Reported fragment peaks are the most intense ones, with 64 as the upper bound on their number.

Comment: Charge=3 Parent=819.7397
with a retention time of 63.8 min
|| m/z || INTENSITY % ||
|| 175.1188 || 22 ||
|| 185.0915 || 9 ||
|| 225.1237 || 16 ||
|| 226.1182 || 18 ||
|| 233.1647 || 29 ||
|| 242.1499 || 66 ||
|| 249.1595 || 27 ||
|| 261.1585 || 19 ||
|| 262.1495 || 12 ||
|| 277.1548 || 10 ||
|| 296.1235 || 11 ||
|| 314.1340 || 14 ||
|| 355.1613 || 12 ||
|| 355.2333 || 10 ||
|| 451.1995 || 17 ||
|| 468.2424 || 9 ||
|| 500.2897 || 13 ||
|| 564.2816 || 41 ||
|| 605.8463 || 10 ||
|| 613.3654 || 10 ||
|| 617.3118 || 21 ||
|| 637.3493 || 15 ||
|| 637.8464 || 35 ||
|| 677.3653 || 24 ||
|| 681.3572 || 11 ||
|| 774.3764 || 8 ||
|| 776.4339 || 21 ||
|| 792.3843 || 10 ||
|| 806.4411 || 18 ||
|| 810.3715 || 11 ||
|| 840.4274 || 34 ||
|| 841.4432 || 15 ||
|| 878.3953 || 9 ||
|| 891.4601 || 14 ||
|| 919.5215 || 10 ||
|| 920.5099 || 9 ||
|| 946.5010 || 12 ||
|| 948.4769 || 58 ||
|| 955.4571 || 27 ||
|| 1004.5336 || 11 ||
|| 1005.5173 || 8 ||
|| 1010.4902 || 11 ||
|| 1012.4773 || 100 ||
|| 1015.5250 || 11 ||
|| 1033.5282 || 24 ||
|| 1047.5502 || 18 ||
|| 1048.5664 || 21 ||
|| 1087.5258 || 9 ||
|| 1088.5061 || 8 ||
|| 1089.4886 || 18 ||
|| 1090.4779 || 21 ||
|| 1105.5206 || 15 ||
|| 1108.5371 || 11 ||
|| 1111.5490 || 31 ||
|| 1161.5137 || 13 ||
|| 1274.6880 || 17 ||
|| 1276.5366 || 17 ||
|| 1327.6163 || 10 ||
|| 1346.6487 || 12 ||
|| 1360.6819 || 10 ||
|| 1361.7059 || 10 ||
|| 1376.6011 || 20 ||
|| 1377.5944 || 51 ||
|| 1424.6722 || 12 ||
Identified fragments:
175.12: y1 +R
451.20: y3 +M[+15.9949]E
564.28: y4 +L
677.37: y5 +I
840.43: y6 +Y
955.46: y7 +D
1012.48: y8 +G
1111.55: y9 +V
1327.62: y11 +SE
1424.67: y12 +P
1108.54: y19++
242.15: b2 +IQ
355.23: b3 +L
946.50: b8
1033.53: b9 +S
1346.65: b12 +PSE
613.37: y5-CH4SO
776.43: y6-CH4SO
891.46: y7-CH4SO
948.48: y8-CH4SO
1047.55: y9-CH4SO
1360.68: y12-CH4SO
225.12: b2-NH3
1015.53: b9-H2O
185.09: SP internal
249.16: YI-CO internal
277.15: YI internal
296.12: PSE-H2O internal
314.13: PSE internal
Proposed sequence: IQLNDKFSSPSEVGDYILM[+15.9949]ER [0.99]
PTMs: oxidation on M19
Share of listed intensity explained: 56%

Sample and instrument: Species: Maribacter sp. MAR_2009_72. The sample: strain: MAR_2009_72 (DSM 29384); material: cells; medium: HaHa_100V with 0.3 g/L casamino acids; treatment: galactose; dose: 2 g/L; time: harvest at OD600 0.25. The protease used was trypsin. Precursors were fragmented using HCD; instrument: Q Exactive HF.